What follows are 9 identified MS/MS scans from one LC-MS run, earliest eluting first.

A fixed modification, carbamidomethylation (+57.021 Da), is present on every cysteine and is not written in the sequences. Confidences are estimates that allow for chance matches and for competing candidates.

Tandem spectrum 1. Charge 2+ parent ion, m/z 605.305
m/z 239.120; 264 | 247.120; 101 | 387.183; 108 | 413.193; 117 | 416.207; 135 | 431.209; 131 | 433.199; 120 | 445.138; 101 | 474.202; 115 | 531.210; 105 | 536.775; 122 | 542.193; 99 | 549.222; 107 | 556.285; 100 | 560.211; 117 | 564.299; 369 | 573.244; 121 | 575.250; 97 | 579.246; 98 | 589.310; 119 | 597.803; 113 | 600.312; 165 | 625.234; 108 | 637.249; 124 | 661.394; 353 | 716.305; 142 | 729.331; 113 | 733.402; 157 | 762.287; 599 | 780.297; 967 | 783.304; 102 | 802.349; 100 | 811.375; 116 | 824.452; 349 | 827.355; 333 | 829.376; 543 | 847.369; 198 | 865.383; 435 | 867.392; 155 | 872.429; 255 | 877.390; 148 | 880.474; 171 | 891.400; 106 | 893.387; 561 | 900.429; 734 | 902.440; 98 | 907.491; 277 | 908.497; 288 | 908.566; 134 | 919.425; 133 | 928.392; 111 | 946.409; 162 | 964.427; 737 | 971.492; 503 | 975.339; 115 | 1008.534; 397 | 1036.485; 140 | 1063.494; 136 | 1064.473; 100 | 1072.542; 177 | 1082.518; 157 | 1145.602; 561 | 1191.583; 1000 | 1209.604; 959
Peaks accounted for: {"661.39": "y7", "824.45": "y8", "971.49": "y9", "1072.54": "y10", "536.78": "y10++", "549.22": "b4", "780.30": "b7", "893.39": "b8", "964.43": "b9", "1063.49": "b10", "907.49": "y9-CH4SO", "531.21": "b4-H2O", "716.31": "b7-CH4SO", "762.29": "b7-H2O", "900.43": "b9-CH4SO", "946.41": "b9-H2O", "1209.60": "parent", "908.50": "y9-CH4SO isotope"}
Putative IDs: {"HTM(ox)YSSGIAVK": "99%"}
Elemental formula: C52H84N14O17S
Stretches of unproven order: S5-G7

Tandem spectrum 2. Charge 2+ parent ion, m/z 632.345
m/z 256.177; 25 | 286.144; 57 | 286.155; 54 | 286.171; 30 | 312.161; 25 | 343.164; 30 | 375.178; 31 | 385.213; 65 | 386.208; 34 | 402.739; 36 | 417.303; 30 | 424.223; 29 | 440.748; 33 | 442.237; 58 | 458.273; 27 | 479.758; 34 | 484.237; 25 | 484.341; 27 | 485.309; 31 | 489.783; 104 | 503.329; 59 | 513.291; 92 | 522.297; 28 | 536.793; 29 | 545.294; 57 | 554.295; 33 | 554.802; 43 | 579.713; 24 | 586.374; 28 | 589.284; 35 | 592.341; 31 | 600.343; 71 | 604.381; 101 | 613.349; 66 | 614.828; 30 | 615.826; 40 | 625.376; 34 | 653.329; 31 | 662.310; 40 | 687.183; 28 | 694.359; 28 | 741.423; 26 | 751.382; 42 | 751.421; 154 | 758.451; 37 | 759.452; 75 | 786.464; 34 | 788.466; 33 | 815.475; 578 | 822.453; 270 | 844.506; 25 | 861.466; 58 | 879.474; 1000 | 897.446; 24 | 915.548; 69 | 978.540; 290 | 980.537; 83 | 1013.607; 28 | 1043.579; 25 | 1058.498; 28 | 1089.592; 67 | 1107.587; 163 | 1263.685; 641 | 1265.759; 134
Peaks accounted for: {"503.33": "y4", "604.38": "y5", "751.42": "y6", "822.45": "y7", "879.47": "y8", "978.54": "y9", "489.78": "y9++", "1107.59": "y10", "554.30": "y10++", "286.14": "b3", "385.21": "b4", "442.24": "b5", "586.37": "y5-H2O", "758.45": "y7-CH4SO", "815.48": "y8-CH4SO", "861.47": "y8-H2O", "1089.59": "y10-H2O", "522.30": "y10-CH4SO++", "545.29": "y10-H2O++", "424.22": "b5-H2O", "600.34": "parent-CH4SO++", "1263.69": "parent", "458.27": "int. TSLR"}
Putative IDs: {"GVEVGAM(ox)TSLRK": "99%"}
Elemental formula: C52H94N16O18S
Stretches of unproven order: G1-V2, S9-K12

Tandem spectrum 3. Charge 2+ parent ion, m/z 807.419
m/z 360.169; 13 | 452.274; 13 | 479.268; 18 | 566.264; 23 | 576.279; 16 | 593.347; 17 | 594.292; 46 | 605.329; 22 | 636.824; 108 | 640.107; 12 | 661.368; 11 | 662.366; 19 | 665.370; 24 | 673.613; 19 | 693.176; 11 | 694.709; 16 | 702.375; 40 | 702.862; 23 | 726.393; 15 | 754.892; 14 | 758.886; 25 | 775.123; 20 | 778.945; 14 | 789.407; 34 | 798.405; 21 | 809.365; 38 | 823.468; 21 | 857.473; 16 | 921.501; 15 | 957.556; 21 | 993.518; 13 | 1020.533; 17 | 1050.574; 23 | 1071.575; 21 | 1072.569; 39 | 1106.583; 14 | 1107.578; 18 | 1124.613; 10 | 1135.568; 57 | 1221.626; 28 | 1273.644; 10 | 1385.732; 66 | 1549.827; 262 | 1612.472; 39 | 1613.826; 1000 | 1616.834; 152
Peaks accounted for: {"1020.53": "y9", "1135.57": "y10", "636.82": "y11++", "1385.73": "y12", "479.27": "b4", "594.29": "b5", "1106.58": "b10", "1221.63": "b11", "1071.58": "y10-CH4SO", "576.28": "b5-H2O", "798.41": "parent-H2O++", "1613.83": "parent", "1107.58": "b10 isotope"}
Putative IDs: {"VELHDVIKDGDVM(ox)K": "90%"}
Elemental formula: C69H116N18O24S
Stretches of unproven order: V1-E2, V6-G10, V12-K14

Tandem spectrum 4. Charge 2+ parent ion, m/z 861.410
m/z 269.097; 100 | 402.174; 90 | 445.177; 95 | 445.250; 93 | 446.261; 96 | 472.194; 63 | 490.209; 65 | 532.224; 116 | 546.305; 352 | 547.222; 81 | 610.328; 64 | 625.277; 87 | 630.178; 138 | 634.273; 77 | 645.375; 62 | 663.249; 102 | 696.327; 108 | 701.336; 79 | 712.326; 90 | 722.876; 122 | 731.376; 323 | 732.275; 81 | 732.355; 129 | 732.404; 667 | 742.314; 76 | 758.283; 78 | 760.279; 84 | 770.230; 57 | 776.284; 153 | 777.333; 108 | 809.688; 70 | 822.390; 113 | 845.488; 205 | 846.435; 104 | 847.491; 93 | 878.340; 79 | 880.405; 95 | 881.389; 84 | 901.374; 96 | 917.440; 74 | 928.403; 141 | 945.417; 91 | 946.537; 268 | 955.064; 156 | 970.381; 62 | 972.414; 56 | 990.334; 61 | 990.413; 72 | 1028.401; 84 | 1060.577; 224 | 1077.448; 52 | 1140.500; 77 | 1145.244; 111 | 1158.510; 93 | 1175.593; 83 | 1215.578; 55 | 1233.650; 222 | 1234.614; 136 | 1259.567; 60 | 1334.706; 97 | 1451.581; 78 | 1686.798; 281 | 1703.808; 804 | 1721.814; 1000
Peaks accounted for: {"445.25": "y4", "546.31": "y5", "645.38": "y6", "732.40": "y7", "845.49": "y8", "946.54": "y9", "1060.58": "y10", "1175.59": "y11", "731.38": "y14++", "547.22": "b5", "776.28": "b7", "990.41": "b9", "1077.45": "b10", "1215.58": "y12-NH3", "472.19": "b4-H2O", "758.28": "b7-H2O", "972.41": "b9-H2O", "1158.51": "b11-H2O", "1259.57": "b12-H2O", "1721.81": "parent"}
Putative IDs: {"MEQTGDNTLSVTVNGR": "99%"}
Elemental formula: C68H116N22O28S
Stretches of unproven order: M1-E2, Q3-G5, V13-R16

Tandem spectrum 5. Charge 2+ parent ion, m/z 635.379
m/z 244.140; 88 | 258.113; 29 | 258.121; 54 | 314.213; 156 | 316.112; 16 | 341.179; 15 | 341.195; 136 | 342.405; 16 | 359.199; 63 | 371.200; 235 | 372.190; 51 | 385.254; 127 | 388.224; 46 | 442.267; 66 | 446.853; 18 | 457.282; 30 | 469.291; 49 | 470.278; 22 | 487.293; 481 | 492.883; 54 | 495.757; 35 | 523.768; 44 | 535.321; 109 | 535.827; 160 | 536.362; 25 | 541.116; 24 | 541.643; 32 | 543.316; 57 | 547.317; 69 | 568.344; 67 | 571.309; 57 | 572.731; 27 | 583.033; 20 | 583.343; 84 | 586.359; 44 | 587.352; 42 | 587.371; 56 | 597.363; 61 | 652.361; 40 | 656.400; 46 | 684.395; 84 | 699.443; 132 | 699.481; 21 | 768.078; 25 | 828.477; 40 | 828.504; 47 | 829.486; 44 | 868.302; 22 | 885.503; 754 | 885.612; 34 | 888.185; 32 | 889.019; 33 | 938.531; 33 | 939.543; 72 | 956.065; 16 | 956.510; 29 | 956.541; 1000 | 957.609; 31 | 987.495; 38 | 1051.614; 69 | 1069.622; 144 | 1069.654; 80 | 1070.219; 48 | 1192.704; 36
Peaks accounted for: {"487.29": "y4", "586.36": "y5", "699.44": "y6", "828.48": "y7", "885.50": "y8", "956.54": "y9", "1069.62": "y10", "535.32": "y10++", "314.21": "b3", "442.27": "b5", "571.31": "b6", "684.40": "b7", "568.34": "y5-H2O", "938.53": "y9-H2O", "1051.61": "y10-H2O", "583.34": "y11-NH3++", "543.32": "a6", "656.40": "a7"}
Putative IDs: {"SILAGEIVPDKK": "99%"}
Elemental formula: C57H100N14O18
Stretches of unproven order: S1-I2, P9-K12

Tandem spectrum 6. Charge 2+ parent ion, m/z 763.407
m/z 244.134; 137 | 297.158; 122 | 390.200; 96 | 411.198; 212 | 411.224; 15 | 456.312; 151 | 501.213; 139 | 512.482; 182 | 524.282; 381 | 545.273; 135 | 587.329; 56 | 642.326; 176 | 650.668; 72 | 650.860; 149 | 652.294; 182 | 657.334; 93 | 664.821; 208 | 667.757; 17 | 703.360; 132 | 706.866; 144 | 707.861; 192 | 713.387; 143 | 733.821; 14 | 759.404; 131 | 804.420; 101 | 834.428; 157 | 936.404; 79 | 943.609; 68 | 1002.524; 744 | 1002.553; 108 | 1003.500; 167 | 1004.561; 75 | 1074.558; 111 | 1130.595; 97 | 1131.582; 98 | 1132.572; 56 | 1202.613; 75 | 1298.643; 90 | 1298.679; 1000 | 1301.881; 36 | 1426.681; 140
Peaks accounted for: {"390.20": "y3", "804.42": "y7", "1002.52": "y9", "1130.60": "y11", "1298.68": "y13", "706.87": "y14++", "524.28": "b6", "244.13": "y2-NH3", "297.16": "int. PAGA"}
Putative IDs: {"INPAGAPTFAPVENK": "90%"}
Elemental formula: C69H108N18O21
Stretches of unproven order: P3-A4, G5-A6, P7-T8, F9-V12, E13-K15

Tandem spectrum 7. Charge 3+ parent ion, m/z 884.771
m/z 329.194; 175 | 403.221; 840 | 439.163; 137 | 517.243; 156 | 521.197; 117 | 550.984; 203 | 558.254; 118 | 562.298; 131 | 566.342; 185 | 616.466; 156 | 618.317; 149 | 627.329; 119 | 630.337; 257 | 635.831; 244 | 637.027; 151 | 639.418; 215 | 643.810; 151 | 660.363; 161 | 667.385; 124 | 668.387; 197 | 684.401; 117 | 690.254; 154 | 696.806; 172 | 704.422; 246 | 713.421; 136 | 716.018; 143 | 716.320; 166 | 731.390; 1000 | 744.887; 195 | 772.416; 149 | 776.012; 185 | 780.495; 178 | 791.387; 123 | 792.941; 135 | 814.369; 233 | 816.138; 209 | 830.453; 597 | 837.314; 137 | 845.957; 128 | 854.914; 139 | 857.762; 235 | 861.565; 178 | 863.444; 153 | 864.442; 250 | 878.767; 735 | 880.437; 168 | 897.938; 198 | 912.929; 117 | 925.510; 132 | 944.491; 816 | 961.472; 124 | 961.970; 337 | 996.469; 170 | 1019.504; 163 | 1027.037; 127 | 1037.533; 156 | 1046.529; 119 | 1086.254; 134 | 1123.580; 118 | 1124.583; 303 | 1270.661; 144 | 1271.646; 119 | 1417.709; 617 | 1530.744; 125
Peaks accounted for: {"630.34": "y5", "731.39": "y6", "830.45": "y7", "944.49": "y8", "618.32": "y10++", "566.34": "b5", "667.39": "b6", "1123.58": "b10", "562.30": "b10++", "1270.66": "b11", "635.83": "b11++", "1417.71": "b12", "854.91": "b14++", "961.47": "b16++", "627.33": "b11-NH3++", "863.44": "parent-CH4SO+++", "878.77": "parent-H2O+++", "439.16": "int. M(ox)YQ"}
Putative IDs: {"NVRPVTQQAEFM(ox)YQNVTLNPMR": "90%"}
Elemental formula: C114H182N34O35S2
Stretches of unproven order: N1-V5, Q7-E10, Y13-Q14, L18-R22

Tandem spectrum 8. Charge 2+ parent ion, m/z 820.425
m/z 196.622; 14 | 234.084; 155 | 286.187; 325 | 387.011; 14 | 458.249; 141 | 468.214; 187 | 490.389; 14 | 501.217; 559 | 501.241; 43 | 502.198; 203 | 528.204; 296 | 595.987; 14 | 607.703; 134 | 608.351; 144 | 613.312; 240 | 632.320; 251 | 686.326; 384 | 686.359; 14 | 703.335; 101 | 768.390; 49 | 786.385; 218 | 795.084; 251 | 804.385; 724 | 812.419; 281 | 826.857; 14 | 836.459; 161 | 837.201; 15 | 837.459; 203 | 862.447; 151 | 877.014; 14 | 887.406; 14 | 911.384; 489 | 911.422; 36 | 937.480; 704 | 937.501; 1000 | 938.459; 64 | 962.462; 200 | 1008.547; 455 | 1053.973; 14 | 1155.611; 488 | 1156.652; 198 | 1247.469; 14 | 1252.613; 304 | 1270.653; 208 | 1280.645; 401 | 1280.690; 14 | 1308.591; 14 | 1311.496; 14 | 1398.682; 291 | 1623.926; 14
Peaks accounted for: {"608.35": "y5", "836.46": "y7", "937.50": "y8", "1008.55": "y9", "1155.61": "y10", "1398.68": "y12", "703.34": "b6", "804.39": "b7", "1252.61": "y11-NH3", "468.21": "b4-NH3", "686.33": "b6-NH3", "786.39": "b7-H2O"}
Putative IDs: {"IQENFATLDYQGIK": "90%"}
Elemental formula: C74H114N18O24
Stretches of unproven order: I1-Q2, E3-N4, L8-D9, Y10-K14

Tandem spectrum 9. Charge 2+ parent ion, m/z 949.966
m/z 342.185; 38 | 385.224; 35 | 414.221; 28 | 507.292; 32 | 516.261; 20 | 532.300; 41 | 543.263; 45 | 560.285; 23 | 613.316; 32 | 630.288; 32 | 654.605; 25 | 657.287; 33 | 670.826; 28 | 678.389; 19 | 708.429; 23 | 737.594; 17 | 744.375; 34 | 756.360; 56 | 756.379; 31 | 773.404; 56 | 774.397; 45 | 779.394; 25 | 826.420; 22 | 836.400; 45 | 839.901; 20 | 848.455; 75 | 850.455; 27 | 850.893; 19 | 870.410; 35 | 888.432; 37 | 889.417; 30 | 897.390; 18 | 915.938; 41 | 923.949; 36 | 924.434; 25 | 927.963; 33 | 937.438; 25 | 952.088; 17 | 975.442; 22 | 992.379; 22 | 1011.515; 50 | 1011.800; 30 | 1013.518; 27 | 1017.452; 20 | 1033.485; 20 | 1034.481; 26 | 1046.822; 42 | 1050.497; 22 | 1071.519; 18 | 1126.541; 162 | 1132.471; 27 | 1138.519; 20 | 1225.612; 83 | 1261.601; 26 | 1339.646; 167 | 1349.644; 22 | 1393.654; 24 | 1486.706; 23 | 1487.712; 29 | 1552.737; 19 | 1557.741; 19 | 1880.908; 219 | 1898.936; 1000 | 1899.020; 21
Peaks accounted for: {"848.46": "y9", "1011.52": "y10", "1126.54": "y11", "1225.61": "y12", "613.32": "y12++", "1339.65": "y13", "1486.71": "y14", "1557.74": "y15", "779.39": "y15++", "836.40": "y16++", "560.29": "b6", "773.40": "b8", "888.43": "b9", "543.26": "b6-NH3", "657.29": "b7-NH3", "756.36": "b8-NH3", "870.41": "b9-H2O", "1033.49": "b10-H2O", "1898.94": "parent", "1034.48": "b10-H2O isotope", "1487.71": "y14 isotope"}
Putative IDs: {"GGINAFNVDYNGGLSSVSK": "90%"}
Elemental formula: C82H127N23O29
Stretches of unproven order: G1-I3, N11-K19

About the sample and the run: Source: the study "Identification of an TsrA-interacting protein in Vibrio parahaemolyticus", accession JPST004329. The study asks how the small protein TsrA represses the type III secretion system 2 regulator VtrB in Vibrio parahaemolyticus. His-tagged TsrA on Ni-NTA beads was incubated with bacterial lysate, and a co-purifying band of about 17 kDa was cut from an SDS-PAGE gel and identified by LC-MS/MS. Cleavage enzyme: trypsin.